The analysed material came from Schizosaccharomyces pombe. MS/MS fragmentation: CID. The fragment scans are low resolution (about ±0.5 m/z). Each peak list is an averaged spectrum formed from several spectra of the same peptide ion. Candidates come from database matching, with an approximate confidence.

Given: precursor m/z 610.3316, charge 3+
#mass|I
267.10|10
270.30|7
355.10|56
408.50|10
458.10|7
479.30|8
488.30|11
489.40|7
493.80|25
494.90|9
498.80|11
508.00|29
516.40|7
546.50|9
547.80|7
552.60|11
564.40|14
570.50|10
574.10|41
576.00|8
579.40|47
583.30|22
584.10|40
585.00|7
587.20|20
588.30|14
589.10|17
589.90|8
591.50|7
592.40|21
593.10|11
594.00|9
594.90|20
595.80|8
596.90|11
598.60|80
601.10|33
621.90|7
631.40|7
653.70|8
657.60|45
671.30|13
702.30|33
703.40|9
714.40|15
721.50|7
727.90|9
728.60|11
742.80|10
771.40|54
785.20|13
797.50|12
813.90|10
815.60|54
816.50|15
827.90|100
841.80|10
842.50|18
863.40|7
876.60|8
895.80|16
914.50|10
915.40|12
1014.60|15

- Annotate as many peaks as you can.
  488.30 = y4, 702.30 = y6 +DV, 815.60 = y7 +I, 914.50 = y8 +V, 576.00 = y10(2+) +HV, 657.60 = y11(2+) +Y, 714.40 = y12(2+) +I, 771.40 = y13(2+) +D, 827.90 = y14(2+) +L, 552.60 = y14(3+), 516.40 = b5, 915.40 = b8 +YHV, 1014.60 = b9 +V, 564.40 = b10(2+) +I, 621.90 = b11(2+) +D, 671.30 = b12(2+) +V, 728.60 = b13(2+) +N, 785.20 = b14(2+) +I, 797.50 = y7-H2O, 270.30 = b3-H2O, 703.40 = y6 M+1

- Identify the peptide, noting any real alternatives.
  1) SSLDIYHVVIDVNINK, probability 99%

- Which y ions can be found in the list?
  y4, y6, y7, y8, y10, y11, y12, y13 and y14.

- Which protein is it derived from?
  U3 small nucleolar RNA-associated protein 22 (utp22, O94676), residues 969 to 984.

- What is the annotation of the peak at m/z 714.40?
  m/z 714.40 represents y12(2+), namely the last 12 residues (IYHVVIDVNINK), charge 2+.